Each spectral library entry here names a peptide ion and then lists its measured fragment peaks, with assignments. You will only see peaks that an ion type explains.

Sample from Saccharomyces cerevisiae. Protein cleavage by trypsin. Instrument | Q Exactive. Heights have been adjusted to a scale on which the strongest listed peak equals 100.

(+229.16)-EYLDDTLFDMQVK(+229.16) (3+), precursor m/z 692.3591
120.081; 94 (imm F),
136.076; 15 (imm Y),
230.171; 91 (whole tag),
263.103; 10 (int. FD),
359.214; 19 (b(1)+),
376.277; 100 (y(1)+),
475.346; 56 (y(2)+),
522.278; 31 (b(2)+),
586.377; 17 (y(3)-NH3+),
603.405; 28 (y(3)+),
635.361; 24 (b(3)+),
734.444; 15 (y(4)+),
750.389; 35 (b(4)+),
849.471; 14 (y(5)+),
865.416; 76 (b(5)+),
938.475; 7 (a(6)+),
948.454; 35 (b(6)-H2O+),
966.465; 54 (b(6)+),
996.540; 8 (y(6)+),
1079.551; 13 (b(7)+),
1341.650; 7 (b(9)+)
Confidence: 99%